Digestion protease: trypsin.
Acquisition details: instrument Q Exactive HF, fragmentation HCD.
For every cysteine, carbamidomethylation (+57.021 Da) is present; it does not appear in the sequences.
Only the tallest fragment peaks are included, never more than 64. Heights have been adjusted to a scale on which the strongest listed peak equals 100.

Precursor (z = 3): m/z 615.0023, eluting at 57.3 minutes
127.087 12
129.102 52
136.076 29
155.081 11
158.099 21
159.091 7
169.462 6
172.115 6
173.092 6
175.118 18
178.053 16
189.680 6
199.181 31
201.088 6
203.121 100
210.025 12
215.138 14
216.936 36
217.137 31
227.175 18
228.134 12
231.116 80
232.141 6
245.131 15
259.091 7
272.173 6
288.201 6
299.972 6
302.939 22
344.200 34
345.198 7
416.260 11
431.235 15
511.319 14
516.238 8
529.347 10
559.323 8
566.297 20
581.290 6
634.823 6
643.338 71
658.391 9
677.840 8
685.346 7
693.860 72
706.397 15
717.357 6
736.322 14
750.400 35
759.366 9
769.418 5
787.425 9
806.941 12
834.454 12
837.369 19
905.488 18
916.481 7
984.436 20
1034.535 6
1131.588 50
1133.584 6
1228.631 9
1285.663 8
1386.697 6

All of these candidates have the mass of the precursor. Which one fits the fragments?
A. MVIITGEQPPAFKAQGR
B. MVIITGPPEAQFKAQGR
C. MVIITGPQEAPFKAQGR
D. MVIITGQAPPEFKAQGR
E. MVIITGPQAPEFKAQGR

The answer is B, MVIITGPPEAQFKAQGR. b and y ions that find a matching peak: 14 for A, 19 for B, 16 for C, 14 for D and 16 for E.

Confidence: secure
Fragment matches: 127.087 = int(GP-CO), 155.081 = int(GP), 173.092 = int(EA-CO), 175.118 = y1, 199.181 = int(II-CO), 201.088 = int(EA), 203.121 = a2, 215.138 = int(IT), 227.175 = int(II), 231.116 = b2, 232.141 = y2, 344.200 = b3, 431.235 = y4, 559.323 = y5, 566.297 = y10++, 634.823 = y12-NH3++, 643.338 = y12++, 685.346 = y13-NH3++, 693.860 = y13++, 706.397 = y6, 750.400 = y14++, 806.941 = y15++, 834.454 = y7, 905.488 = y8, 1034.535 = y9, 1131.588 = y10, 1228.631 = y11, 1285.663 = y12, 1386.697 = y13